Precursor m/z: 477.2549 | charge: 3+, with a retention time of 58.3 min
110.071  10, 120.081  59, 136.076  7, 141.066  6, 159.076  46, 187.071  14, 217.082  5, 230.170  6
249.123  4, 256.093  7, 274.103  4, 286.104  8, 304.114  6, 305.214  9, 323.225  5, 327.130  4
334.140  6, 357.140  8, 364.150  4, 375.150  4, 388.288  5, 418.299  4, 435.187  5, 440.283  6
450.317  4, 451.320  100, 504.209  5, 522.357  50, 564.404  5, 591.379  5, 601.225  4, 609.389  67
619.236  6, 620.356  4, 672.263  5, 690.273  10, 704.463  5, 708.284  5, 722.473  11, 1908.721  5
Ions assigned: 451.320 [y1]; 522.357 [y2]; 609.389 [y3]; 722.473 [y4]; 187.071 [b2]; 334.140 [b3]; 435.187 [b4]; 708.284 [b7]; 591.379 [y3-18]; 704.463 [y4-18]; 619.236 [b6-18]; 690.273 [b7-18]; 159.076 [a2]; 217.082 [internal-TD]; 249.123 [internal-FT]; 256.093 [internal-DSA-18]; 274.103 [internal-DSA]; 286.104 [internal-TDS-18]; 304.114 [internal-TDS]; 364.150 [internal-FTD]; 375.150 [internal-TDSA]; 120.081 [Imm-F]; 305.214 [tag ion]
Suggested sequence: DAFTDSALSAK(tmtpro)
Certainty: 99%
Chemical formula: C56[13C]7H101N13[15N]2O22 | Precursor error: +0.5 ppm | Intensity explained: 82% | Bonds covered: 7 of 10 | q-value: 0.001 | Organism: Rattus norvegicus

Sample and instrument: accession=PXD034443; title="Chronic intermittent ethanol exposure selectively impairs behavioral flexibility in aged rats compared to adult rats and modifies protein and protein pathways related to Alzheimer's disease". The sample analysed here came from Rattus norvegicus. The sample: material: hippocampus; time: young adult (8 weeks old at start); tmt mix: ethanol gavage and water gavage rats; fraction: 14. Digestion was done with trypsin. The mass spectrometer was Q Exactive HF.